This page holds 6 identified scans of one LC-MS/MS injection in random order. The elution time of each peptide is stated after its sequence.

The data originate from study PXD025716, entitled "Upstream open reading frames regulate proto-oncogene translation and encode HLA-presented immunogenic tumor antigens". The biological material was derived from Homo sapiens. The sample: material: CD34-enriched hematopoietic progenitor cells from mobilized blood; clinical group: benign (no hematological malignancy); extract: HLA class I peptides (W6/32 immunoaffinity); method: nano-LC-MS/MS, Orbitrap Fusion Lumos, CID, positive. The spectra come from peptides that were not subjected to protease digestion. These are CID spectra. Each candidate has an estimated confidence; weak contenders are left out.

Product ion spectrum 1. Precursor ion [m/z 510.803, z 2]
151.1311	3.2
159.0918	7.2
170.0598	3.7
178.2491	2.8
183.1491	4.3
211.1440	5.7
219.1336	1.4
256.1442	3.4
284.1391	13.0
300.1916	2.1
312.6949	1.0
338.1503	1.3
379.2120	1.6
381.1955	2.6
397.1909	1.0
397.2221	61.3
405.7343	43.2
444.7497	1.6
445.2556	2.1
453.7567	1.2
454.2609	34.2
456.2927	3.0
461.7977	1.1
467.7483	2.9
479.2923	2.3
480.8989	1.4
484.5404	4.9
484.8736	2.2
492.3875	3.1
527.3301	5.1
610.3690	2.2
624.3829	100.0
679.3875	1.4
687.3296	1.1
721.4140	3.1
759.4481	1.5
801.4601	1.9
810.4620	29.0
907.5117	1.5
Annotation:
624.3829 y6
397.2221 b3
405.7343 y7++
454.2609 y8++
810.4620 y7
284.1391 internal-PW
159.0918 imm W
211.1440 b2
527.3301 y5
183.1491 a2
256.1442 internal-PW-CO
721.4140 b6
456.2927 y4
300.1916 y3
445.2556 b8++
379.2120 b3-H2O
907.5117 y8
312.6949 y6++
Call: LPWPARPAL
ID confidence: 99%
Lower-ranked matches: -
RT (min): 56.3

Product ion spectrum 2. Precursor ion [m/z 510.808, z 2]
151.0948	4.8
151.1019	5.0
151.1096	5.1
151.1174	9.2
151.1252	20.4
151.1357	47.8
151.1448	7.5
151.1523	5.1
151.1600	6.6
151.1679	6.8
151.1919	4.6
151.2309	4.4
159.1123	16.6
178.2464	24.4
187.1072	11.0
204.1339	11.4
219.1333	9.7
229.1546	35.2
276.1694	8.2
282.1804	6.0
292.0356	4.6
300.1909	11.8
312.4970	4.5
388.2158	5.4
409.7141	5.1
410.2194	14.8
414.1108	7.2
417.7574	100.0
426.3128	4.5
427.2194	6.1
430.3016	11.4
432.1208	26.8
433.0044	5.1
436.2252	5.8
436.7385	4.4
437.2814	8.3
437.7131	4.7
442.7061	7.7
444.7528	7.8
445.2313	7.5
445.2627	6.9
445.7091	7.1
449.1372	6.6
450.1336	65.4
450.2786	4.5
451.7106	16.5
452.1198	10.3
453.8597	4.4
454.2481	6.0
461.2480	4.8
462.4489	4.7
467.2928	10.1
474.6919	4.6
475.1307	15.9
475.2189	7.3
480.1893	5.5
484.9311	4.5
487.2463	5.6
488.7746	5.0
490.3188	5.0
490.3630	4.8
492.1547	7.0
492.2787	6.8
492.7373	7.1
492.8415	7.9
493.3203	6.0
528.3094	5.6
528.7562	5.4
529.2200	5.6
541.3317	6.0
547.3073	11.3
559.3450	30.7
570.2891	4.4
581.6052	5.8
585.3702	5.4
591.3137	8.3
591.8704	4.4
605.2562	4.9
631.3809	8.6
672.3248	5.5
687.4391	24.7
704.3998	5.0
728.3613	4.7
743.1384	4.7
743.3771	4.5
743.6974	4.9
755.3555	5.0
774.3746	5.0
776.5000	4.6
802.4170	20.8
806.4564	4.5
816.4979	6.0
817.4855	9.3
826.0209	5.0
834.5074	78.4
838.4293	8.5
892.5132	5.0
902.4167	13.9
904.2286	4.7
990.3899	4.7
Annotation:
417.7574 y7++
834.5074 y7
559.3450 y5
687.4391 y6
159.1123 a2
300.1909 y3-NH3
204.1339 y2
430.3016 y4
187.1072 b2
467.2928 y8++
817.4855 b7
591.3137 b5
816.4979 y7-H2O
541.3317 y5-H2O
704.3998 b6
Call: SVFKELLGK
ID confidence: 99%
Lower-ranked matches: -
RT (min): 42.8

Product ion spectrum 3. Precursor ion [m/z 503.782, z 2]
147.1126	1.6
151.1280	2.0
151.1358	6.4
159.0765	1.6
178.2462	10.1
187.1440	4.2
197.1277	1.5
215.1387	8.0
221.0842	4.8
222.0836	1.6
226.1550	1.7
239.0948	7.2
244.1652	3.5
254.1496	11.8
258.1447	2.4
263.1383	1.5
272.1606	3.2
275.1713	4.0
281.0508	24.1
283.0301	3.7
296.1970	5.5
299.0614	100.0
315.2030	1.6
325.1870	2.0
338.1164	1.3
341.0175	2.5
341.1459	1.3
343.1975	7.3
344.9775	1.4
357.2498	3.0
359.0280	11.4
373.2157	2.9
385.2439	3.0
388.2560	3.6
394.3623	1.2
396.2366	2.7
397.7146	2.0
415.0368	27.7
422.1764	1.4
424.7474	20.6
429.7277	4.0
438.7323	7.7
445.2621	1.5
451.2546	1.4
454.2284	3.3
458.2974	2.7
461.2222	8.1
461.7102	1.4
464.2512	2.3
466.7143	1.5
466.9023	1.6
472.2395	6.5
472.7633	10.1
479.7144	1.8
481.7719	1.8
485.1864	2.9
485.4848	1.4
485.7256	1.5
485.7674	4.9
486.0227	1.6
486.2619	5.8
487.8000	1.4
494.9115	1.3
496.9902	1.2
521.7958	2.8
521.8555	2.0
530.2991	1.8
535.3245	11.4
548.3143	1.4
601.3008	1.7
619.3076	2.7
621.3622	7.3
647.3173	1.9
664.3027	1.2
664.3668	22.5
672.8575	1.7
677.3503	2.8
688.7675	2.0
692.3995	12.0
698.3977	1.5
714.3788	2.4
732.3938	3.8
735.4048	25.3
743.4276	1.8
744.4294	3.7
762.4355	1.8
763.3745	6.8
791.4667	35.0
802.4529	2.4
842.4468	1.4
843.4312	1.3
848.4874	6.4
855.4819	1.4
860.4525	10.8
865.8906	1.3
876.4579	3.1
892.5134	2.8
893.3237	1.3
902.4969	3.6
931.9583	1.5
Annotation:
735.4048 y6
664.3668 y5
424.7474 y7++
254.1496 b3-H2O
535.3245 y4
860.4525 b8
343.1975 b4
472.2395 b5
848.4874 y7
275.1713 y2
732.3938 b7
388.2560 y3
244.1652 a3
454.2284 b5-H2O
272.1606 b3
619.3076 b6
714.3788 b7-H2O
258.1447 y2-NH3
325.1870 b4-H2O
601.3008 b6-H2O
147.1126 y1
159.0765 b2
315.2030 a4
842.4468 b8-H2O
843.4312 b8-NH3
Call: GTLAEFIQK
ID confidence: 99%
Lower-ranked matches: -
RT (min): 44.9

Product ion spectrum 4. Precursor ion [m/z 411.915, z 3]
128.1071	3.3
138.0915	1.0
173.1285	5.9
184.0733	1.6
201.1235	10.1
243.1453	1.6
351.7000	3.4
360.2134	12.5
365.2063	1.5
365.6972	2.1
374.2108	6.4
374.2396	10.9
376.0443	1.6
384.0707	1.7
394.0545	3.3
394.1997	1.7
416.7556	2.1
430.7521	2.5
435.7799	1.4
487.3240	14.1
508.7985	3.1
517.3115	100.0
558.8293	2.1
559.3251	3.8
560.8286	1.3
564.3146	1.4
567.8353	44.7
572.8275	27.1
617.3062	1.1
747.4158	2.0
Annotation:
517.3115 y8++
567.8353 y9++
487.3240 y4
374.2396 y3
201.1235 b2
374.2108 b6++
173.1285 a2
559.3251 y9-NH3++
508.7985 y8-NH3++
430.7521 b7++
558.8293 y9-H2O++
365.6972 b6-NH3++
747.4158 b6
243.1453 internal-NK
365.2063 b6-H2O++
435.7799 y7++
617.3062 b5-NH3
Call: VTYRNLINKL
ID confidence: 99%
Lower-ranked matches: -
RT (min): 44.8

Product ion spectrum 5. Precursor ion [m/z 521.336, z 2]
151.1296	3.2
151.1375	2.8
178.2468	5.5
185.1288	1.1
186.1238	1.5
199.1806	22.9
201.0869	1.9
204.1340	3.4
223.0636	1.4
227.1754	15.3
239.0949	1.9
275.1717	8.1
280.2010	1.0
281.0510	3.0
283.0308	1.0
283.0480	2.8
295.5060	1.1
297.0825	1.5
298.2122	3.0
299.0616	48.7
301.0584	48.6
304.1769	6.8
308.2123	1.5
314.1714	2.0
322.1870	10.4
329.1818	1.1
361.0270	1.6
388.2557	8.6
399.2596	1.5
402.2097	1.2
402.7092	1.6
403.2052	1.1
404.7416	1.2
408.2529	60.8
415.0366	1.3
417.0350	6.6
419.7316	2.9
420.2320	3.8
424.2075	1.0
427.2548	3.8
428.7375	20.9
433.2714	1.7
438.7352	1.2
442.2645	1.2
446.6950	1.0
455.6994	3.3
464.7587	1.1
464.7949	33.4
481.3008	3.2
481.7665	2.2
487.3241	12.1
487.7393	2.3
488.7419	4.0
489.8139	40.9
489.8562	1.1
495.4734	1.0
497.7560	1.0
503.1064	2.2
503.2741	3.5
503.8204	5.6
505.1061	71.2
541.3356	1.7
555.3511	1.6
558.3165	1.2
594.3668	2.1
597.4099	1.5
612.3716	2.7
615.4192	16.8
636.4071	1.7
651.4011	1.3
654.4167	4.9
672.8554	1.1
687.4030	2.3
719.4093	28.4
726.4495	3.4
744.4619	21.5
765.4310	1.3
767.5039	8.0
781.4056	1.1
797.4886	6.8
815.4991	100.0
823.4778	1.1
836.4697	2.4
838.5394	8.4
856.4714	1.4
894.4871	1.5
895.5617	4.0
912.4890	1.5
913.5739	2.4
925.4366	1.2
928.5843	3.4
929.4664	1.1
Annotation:
815.4991 y8
408.2529 y8++
464.7949 y9++
199.1806 a2
744.4619 y7
615.4192 y6
227.1754 b2
487.3241 y5
388.2557 y4
838.5394 b8
275.1717 y3
767.5039 b7
797.4886 y8-H2O
654.4167 b6
895.5617 b9
427.2548 b4
726.4495 y7-H2O
204.1340 y2
928.5843 y9
298.2122 b3
314.1714 internal-LAE
201.0869 internal-AE
636.4071 b6-H2O
555.3511 b5
399.2596 a4
308.2123 y6++
186.1238 y2-H2O
442.2645 internal-LAEK
185.1288 internal-LA
329.1818 internal-AEK
280.2010 b3-H2O
Call: LLAEKVLAGK
ID confidence: 99%
Lower-ranked matches: -
RT (min): 33.0

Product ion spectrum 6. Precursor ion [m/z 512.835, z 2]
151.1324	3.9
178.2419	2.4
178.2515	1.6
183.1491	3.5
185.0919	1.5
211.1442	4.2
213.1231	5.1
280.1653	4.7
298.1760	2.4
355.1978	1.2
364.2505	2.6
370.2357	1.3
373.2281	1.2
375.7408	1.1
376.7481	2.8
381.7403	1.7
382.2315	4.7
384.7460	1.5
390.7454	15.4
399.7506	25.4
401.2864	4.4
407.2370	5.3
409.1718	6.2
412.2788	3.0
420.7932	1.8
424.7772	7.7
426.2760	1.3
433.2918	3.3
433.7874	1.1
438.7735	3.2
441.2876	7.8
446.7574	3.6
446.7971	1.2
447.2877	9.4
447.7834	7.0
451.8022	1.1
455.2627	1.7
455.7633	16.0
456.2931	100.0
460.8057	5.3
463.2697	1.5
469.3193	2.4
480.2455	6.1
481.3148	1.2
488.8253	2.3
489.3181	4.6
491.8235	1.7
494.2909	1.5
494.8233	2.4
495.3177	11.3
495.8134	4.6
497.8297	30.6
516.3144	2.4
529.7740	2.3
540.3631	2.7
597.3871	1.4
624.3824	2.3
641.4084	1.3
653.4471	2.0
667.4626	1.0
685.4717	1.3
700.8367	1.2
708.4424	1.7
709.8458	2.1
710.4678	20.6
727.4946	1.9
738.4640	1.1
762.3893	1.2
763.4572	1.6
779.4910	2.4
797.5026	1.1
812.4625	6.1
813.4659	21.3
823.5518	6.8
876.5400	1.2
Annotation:
710.4678 y6-NH3
390.7454 b7++
447.2877 b8++
823.5518 y7-NH3
460.8057 y8-NH3++
280.1653 b3-H2O
382.2315 b7-NH3++
401.2864 y3
438.7735 b8-NH3++
412.2788 y7-NH3++
540.3631 y4-NH3
364.2505 y6++
298.1760 b3
469.3193 y8++
624.3824 b6
653.4471 y5-NH3
727.4946 y6
420.7932 y7++
381.7403 b7-H2O++
763.4572 b7-NH3
185.0919 b2
876.5400 b8-NH3
355.1978 b4
Call: SPLGLRRIL
ID confidence: 99%
Lower-ranked matches: -
RT (min): 42.2